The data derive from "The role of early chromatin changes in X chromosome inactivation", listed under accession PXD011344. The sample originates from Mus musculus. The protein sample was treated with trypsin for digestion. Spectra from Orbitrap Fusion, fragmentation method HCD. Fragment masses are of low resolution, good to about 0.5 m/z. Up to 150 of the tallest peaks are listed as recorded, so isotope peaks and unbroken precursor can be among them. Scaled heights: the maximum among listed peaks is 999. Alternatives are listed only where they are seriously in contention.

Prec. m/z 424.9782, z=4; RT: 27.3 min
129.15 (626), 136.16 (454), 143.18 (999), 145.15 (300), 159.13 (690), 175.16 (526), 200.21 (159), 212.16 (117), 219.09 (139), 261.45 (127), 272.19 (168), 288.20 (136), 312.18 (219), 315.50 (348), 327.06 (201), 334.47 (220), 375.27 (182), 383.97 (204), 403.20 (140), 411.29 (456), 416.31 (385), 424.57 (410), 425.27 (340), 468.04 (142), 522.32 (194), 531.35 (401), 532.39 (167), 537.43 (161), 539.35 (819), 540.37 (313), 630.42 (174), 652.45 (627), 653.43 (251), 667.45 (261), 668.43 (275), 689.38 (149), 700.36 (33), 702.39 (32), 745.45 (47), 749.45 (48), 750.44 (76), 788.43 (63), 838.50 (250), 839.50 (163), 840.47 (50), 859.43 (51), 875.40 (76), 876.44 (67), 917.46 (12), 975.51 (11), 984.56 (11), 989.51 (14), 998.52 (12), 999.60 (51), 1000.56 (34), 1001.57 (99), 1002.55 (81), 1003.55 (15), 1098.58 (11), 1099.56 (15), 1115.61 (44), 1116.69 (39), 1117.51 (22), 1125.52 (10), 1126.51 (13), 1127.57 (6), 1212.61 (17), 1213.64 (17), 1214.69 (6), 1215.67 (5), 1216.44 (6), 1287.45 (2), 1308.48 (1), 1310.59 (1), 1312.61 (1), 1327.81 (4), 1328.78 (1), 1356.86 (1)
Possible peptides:
1. AVAKDPNYWIQVHR | 99%
PTMs: none
Calculated mass: 1695.8845 Da
Error: -0.5 ppm
Matched intensity: 52%
Backbone bonds with an ion: 8 of 13
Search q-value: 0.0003
Source protein: Partitioning defective 3 homolog (Pard3, Q99NH2)
Stretches of unproven order: A1-P6
Peak assignments: 175.16 is y(1) | 312.18 is y(2) | 411.29 is y(3) | 539.35 is y(4) | 652.45 is y(5) | 327.06 is y(5)++ | 838.50 is y(6) | 1001.57 is y(7) | 1115.61 is y(8) | 859.43 is b(8) | 522.32 is y(4)-NH3 | 143.18 is a(2) | 668.43 is a(7) | 136.16 is immonium Y | 159.13 is immonium W | 540.37 is y(4) isotope | 653.43 is y(5) isotope | 839.50 is y(6) isotope | 1002.55 is y(7) isotope | 1116.69 is y(8) isotope